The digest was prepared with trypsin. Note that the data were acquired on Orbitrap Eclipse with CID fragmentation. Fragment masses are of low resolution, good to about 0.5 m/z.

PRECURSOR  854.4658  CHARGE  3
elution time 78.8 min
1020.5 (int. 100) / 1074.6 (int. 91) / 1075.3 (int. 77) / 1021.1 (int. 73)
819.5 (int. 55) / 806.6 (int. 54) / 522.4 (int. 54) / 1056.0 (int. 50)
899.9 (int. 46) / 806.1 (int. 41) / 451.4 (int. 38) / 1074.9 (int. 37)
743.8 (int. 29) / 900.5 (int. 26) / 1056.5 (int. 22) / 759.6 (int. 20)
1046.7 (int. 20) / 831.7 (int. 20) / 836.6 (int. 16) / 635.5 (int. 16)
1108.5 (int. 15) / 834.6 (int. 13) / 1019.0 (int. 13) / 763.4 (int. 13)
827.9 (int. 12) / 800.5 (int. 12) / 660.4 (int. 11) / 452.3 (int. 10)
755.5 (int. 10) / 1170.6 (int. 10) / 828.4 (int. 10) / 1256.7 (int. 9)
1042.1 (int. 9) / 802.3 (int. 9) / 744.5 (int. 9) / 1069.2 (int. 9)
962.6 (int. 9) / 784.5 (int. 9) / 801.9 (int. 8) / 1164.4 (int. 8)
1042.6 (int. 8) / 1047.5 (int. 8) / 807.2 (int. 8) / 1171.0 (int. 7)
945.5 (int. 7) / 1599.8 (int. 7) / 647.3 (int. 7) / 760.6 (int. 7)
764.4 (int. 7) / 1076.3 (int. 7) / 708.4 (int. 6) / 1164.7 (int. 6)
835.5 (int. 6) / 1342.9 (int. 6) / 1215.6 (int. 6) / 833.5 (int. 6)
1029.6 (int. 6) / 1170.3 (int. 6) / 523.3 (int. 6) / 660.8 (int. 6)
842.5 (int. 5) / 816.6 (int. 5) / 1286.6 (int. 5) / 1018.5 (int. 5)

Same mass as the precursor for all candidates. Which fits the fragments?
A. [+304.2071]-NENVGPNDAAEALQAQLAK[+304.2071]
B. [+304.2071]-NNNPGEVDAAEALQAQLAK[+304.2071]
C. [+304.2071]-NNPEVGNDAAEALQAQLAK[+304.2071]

Choose B, [+304.2071]-NNNPGEVDAAEALQAQLAK[+304.2071]. Ion types: b and y; matched: 11 for A, 15 for B and 12 for C.

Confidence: 98%
Fragment ions: 451.4 y1+, 452.3 y1+ iso1, 522.4 y2+, 523.3 y2+ iso1, 635.5 y3+, 647.3 b3+, 708.4 b11++, 743.8 b12++, 744.5 b4+, 763.4 y4+, 764.4 y4+ iso1, 800.5 b13++, 834.6 y5+, 835.5 y5+ iso1, 899.9 b15++, 945.5 y6-NH3+, 962.6 y6+, 1020.5 b17++, 1029.6 b7+, 1056.0 b18++, 1215.6 b9+, 1286.6 b10+, 1599.8 b13+